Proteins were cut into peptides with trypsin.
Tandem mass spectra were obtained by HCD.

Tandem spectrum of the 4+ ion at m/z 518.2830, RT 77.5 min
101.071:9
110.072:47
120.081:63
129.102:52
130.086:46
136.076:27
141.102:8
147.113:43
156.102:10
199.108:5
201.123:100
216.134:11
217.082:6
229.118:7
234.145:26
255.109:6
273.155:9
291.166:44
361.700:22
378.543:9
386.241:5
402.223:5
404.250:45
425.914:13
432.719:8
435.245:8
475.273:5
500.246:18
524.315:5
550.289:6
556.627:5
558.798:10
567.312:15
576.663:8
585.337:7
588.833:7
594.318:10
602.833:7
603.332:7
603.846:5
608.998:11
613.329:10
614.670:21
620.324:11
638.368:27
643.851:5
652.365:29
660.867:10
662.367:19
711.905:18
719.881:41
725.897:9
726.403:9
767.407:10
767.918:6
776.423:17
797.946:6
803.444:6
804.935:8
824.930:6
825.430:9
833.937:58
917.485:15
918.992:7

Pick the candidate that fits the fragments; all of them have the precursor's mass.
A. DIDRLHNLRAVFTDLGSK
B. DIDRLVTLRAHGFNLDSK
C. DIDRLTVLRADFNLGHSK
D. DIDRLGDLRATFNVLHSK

Choose A, DIDRLHNLRAVFTDLGSK. Match counts for b and y ions: 22 for A, 9 for B, 9 for C and 9 for D.

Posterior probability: 99%
Peak assignments: [(147.11, "y1"), (234.15, "y2"), (291.17, "y3"), (404.25, "y4"), (620.32, "y6"), (603.85, "y11^2"), (660.87, "y12^2"), (614.67, "y16^3"), (229.12, "b2"), (500.25, "b4"), (613.33, "b5"), (432.72, "b7^2"), (567.31, "b9^2"), (378.54, "b9^3"), (602.83, "b10^2"), (402.22, "b10^3"), (652.37, "b11^2"), (435.25, "b11^3"), (725.90, "b12^2"), (776.42, "b13^2"), (833.94, "b14^2"), (918.99, "b16^2"), (129.10, "y1-18"), (130.09, "y1-17"), (216.13, "y2-18"), (273.16, "y3-18"), (386.24, "y4-18"), (558.80, "b9-17^2"), (594.32, "b10-17^2"), (643.85, "b11-17^2"), (824.93, "b14-18^2"), (825.43, "b14-17^2"), (201.12, "a2"), (585.34, "a5"), (217.08, "int. TD"), (110.07, "Imm-H"), (120.08, "Imm-F"), (603.33, "b10^2 M+1"), (726.40, "b12^2 M+1")]